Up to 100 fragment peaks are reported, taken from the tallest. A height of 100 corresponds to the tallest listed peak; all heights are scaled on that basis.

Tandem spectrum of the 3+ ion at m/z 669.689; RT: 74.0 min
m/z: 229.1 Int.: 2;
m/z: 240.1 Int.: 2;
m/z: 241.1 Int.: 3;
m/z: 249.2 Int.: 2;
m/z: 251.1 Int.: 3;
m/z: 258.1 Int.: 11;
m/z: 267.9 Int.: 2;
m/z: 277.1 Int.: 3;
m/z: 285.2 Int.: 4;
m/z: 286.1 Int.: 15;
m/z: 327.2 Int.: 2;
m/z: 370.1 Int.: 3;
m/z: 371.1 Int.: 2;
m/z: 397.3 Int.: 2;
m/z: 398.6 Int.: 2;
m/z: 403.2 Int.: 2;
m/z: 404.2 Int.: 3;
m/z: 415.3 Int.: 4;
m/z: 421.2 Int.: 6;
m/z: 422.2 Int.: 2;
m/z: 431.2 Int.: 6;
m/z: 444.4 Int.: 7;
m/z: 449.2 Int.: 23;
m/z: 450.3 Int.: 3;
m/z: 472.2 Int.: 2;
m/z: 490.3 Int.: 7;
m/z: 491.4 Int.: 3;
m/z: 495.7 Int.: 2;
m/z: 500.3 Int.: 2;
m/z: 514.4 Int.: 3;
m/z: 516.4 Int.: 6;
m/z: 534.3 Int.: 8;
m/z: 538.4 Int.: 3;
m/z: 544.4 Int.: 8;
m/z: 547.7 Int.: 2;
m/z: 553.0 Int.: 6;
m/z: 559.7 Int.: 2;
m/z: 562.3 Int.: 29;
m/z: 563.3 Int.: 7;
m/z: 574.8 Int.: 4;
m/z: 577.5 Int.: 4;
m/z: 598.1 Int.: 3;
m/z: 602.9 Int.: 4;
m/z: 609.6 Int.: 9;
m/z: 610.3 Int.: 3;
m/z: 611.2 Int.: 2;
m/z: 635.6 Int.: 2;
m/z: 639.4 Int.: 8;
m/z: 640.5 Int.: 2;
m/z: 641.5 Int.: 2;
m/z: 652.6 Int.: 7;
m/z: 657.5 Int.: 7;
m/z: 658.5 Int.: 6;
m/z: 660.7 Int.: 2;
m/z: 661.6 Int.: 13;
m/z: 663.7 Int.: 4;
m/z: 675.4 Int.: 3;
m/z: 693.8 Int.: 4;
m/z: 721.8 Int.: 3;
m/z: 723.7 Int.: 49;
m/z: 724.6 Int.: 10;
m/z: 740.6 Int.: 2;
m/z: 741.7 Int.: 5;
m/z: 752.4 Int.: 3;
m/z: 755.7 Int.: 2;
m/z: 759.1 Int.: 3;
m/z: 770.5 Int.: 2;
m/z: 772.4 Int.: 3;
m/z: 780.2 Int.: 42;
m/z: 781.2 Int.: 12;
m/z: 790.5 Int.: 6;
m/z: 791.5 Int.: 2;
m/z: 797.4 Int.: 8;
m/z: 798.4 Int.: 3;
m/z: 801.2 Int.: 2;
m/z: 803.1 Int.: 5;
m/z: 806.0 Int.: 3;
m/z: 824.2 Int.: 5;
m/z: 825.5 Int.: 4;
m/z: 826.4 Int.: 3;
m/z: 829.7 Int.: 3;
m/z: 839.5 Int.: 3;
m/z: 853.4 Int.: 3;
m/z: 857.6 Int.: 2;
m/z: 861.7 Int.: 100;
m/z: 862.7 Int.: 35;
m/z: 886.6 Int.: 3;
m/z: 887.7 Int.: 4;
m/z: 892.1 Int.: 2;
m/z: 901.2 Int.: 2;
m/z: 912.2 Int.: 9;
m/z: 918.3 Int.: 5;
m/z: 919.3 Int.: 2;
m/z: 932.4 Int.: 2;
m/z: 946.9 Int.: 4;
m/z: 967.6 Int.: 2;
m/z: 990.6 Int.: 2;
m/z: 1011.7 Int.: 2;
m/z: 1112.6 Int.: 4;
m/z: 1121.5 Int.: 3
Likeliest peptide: N[Deamidated]GIYIIDLHQSLTYIDK
Estimated confidence: high, 90%
Not ruled out: none in contention
Calculated monoisotopic mass: 2006.0361 Da
Bond coverage: 10 of 16
Source protein: Small ribosomal subunit protein uS2 (rpsB, U1FGR2)
Residues: 36-52
Organism: Cutibacterium granulosum
Precursor neutral mass: 2006.045 Da
Fragment annotation: 258.1: a3, 286.1: b3, 449.2: b4, 450.3: b4 M+1, 538.4: y4, 562.3: b5, 563.3: b5 M+1, 609.6: y10(2+), 639.4: y5, 640.5: y5 M+1, 675.4: b6, 723.7: y12(2+), 752.4: y6, 780.2: y13(2+), 790.5: b7, 791.5: b7 M+1, 839.5: y7, 861.7: y14(2+), 967.6: y8

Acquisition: Organism: Cutibacterium granulosum DSM 20700. Digestion of the proteins employed trypsin. Setup: Orbitrap Fusion Lumos, CID. The fragment scans are low resolution (about ±0.5 m/z).